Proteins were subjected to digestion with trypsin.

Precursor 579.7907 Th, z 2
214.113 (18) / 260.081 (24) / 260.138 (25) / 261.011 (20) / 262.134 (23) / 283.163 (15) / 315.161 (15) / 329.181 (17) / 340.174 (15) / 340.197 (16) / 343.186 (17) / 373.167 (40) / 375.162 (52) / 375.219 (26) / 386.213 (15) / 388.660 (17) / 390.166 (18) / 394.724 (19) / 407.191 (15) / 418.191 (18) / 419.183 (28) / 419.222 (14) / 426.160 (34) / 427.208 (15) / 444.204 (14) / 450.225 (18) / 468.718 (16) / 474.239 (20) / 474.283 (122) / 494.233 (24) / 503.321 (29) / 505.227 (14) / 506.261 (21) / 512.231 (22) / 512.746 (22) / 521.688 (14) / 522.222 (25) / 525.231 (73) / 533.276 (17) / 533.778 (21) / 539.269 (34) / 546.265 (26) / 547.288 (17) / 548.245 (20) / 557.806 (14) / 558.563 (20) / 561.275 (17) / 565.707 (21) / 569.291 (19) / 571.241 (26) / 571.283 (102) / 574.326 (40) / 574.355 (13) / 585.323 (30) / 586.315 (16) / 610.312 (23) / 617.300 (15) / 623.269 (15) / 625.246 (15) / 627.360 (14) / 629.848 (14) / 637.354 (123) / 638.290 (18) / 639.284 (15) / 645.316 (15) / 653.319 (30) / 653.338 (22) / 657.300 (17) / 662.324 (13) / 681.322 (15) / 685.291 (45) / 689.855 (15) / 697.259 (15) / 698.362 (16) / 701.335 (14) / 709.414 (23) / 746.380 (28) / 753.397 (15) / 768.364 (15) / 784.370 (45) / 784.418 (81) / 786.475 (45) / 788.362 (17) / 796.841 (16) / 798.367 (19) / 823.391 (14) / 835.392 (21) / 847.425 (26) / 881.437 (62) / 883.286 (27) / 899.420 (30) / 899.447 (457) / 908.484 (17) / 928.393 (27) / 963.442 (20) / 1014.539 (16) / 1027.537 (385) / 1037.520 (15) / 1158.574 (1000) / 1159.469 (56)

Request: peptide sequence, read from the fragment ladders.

The precursor's neutral mass is 1157.567 Da, given m/z 579.7907 and charge 2+.

Reading from the C-terminal end, the y series starts at water plus a proton (19.018):
y2 262.134: +243.116 = a gap that fits D + K, or G + W, or R + S (order open)
y3 375.219: +113.085 = L/I
y4 474.283: +99.064 = V
y5 637.354: +163.071 = Y
y6 784.418: +147.064 = F
y7 899.447: +115.029 = D
y8 1027.537: +128.090 = K
The last y ion falls 131.04 short of MH+, which corresponds to M

b series, N-terminal residue first, counted from a proton (1.007):
b2 260.138: +259.131 = a gap that fits K + M (order open)
b3 375.162: +115.024 = D
b5 685.291: +310.129 = a gap that fits F + Y (order open)
b6 784.370: +99.079 = V
From the end of the b ladder to the whole peptide (MH+, less water): 356.19 = a gap of unknown composition

The steps fix MKDFYVL{243.116}, where a mass stands for residues that they leave open. L stands for leucine or isoleucine, which have the same mass.

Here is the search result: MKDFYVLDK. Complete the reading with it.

Gap 243.116 -> DK (243.122)
The peptide's calculated mass is 1157.579 Da.

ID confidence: secure
Ions assigned:
prec 1158.57
y7 899.45
y8 1027.54
y5 637.35
y4 474.28
prec-NH3^2 571.28
y6 784.42
internal DFYV 525.23
y7-H2O 881.44
b3 375.16
b5 685.29
b6 784.37
internal DFY 426.16
y3 375.22
b2 260.14
y2 262.13
y7^2 450.23
a5 657.30